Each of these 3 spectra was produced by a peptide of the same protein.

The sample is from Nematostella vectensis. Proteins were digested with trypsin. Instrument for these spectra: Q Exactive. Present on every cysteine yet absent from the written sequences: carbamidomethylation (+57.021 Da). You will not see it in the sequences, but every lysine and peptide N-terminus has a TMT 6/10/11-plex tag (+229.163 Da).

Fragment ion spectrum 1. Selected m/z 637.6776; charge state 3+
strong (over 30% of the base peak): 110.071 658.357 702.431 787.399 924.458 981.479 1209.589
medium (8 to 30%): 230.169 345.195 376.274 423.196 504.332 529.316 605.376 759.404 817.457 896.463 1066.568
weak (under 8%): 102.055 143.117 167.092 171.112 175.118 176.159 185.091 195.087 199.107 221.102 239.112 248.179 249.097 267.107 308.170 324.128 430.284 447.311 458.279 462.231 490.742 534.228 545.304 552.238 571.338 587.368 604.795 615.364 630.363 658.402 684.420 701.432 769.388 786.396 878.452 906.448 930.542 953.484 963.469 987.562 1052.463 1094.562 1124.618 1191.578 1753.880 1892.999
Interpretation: DIAEEHGIDPTGAK
How sure: firm
Interpreted peaks: 102.055: imm. E, 110.071: imm. H, 143.117: int GI-CO, 167.092: int HG-CO, 171.112: int GI, 195.087: int HG, 199.107: int PT, 230.169: cleaved tag, 239.112: int EH-CO, 249.097: int EH-H2O, 267.107: int EH, 308.170: int HGI, 324.128: int EHG, 345.195: b1+, 376.274: y1+, 423.196: int HGID, 430.284: a2+, 447.311: y2+, 458.279: b2+, 504.332: y3+, 529.316: b3+, 587.368: y4-H2O+, 605.376: y4+, 630.363: a4+, 658.357: b4+, 684.420: y5-H2O+, 702.431: y5+, 759.404: a5+, 769.388: b5-H2O+, 787.399: b5+, 817.457: y6+, 896.463: a6+, 906.448: b6-H2O+, 924.458: b6+, 930.542: y7+, 953.484: a7+, 963.469: b7-H2O+, 981.479: b7+, 987.562: y8+, 1066.568: a8+, 1094.562: b8+, 1124.618: y9+, 1191.578: b9-H2O+, 1209.589: b9+

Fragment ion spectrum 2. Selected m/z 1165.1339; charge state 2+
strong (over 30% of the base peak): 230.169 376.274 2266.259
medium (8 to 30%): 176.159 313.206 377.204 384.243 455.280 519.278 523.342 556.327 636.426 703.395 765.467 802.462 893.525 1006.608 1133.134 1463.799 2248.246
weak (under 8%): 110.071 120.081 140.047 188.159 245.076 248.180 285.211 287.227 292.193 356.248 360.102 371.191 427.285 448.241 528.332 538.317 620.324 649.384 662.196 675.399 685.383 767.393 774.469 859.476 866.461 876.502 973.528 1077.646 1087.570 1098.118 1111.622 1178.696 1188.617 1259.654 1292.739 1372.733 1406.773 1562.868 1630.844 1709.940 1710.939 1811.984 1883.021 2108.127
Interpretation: M[+15.9949]AATFVGNNTAIQELFK
How sure: firm
Interpreted peaks: 120.081: imm. F, 230.169: cleaved tag, 371.191: int IQE, 376.274: y1+, 377.204: b1+, 384.243: b2-CH4SO+, 448.241: b2+, 455.280: b3-CH4SO+, 519.278: b3+, 523.342: y2+, 556.327: b4-CH4SO+, 620.324: b4+, 636.426: y3+, 703.395: b5-CH4SO+, 765.467: y4+, 767.393: b5+, 802.462: b6-CH4SO+, 866.461: b6+, 876.502: y5-NH3+, 893.525: y5+, 973.528: b8-CH4SO+, 1006.608: y6+, 1077.646: y7+, 1087.570: b9-CH4SO+, 1133.134: p-CH4SO++, 1178.696: y8+, 1188.617: b10-CH4SO+, 1259.654: b11-CH4SO+, 1292.739: y9+, 1372.733: b12-CH4SO+, 1406.773: y10+, 1463.799: y11+, 1562.868: y12+, 1709.940: y13+

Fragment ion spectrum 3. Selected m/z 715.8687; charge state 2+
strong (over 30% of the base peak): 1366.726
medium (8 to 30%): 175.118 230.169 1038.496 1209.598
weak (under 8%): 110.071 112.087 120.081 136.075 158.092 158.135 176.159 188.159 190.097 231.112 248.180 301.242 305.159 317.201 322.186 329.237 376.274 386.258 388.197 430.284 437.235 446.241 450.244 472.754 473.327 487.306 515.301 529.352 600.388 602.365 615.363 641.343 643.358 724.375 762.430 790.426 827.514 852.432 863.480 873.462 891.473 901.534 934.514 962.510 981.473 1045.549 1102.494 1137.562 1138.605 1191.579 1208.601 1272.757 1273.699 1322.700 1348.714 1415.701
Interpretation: VGEQFTAM[+15.9949]FR
How sure: firm
Interpreted peaks: 112.087: imm. R-NH3, 120.081: imm. F, 158.092: y1-NH3+, 175.118: y1+, 230.169: cleaved tag, 301.242: a1+, 305.159: y2-NH3+, 322.186: y2+, 329.237: b1+, 386.258: b2+, 487.306: a3+, 515.301: b3+, 615.363: a4+, 643.358: b4+, 724.375: y6-CH4SO+, 762.430: a5+, 790.426: b5+, 852.432: y7-CH4SO+, 863.480: a6+, 873.462: b6-H2O+, 891.473: b6+, 934.514: a7+, 962.510: b7+, 981.473: y8-CH4SO+, 1038.496: y9-CH4SO+, 1045.549: b8-CH4SO+, 1102.494: y9+

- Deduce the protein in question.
  Tubulin beta chain (NEMVEDRAFT_v1g196813, A7RGG3).

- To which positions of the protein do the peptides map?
  DIAEEHGIDPTGAK (23-36), MAATFVGNNTAIQELFK (365-381), VGEQFTAMFR (383-392).

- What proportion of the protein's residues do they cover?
  A total of 41 of 446 residues (9%).